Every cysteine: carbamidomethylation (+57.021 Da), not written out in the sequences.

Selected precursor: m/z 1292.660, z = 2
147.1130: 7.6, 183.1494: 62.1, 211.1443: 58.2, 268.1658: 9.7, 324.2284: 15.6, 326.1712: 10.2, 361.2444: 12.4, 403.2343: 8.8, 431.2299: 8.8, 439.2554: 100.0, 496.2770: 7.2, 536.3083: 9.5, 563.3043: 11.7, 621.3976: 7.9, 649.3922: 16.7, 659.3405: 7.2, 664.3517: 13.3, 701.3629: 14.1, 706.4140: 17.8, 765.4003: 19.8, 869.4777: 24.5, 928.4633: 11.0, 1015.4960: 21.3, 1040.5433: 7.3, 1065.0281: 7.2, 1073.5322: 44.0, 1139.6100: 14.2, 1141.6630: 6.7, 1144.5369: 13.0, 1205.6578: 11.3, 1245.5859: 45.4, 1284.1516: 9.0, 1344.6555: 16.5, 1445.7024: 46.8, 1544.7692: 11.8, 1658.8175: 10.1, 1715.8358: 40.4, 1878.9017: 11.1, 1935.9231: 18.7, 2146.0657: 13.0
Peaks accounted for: y1 = 147.1130; a2 = 183.1494; b2 = 211.1443; int PLG = 268.1658; b3 = 324.2284; int LDP = 326.1712; y3 = 361.2444; int PLGY = 431.2299; b4 = 439.2554; b5 = 536.3083; y5 = 563.3043; a6 = 621.3976; b6 = 649.3922; y6 = 664.3517; b7 = 706.4140; y7 = 765.4003; b8 = 869.4777; y8 = 928.4633; y9 = 1015.4960; b10 = 1040.5433; y20-NH3^2 = 1065.0281; y20^2 = 1073.5322; b11 = 1139.6100; y10 = 1144.5369; y11 = 1245.5859; parent-NH3^2 = 1284.1516; y12 = 1344.6555; y13 = 1445.7024; y14 = 1544.7692; y15 = 1658.8175; y16 = 1715.8358; y17 = 1878.9017; y18 = 1935.9231; y20 = 2146.0657
Best candidate: PILDPLGYGNVTVTESYTTSDTLK, very high, 99%
Modifications: none; Calculated monoisotopic mass: 2583.2956 Da; Bond coverage: 20 of 23; Protein: Desmoglein-1 (DSG1, Q02413); Protein positions: 825-848; Measured neutral mass: 2583.305 Da; Stretches of unproven order: P1-I2, S20-D21, T22-L23

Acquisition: This sample is of Homo sapiens origin. Sample details: material: saliva; clinical group: healthy; fraction: 3. The proteins had been digested by trypsin. The fragmentation method was HCD.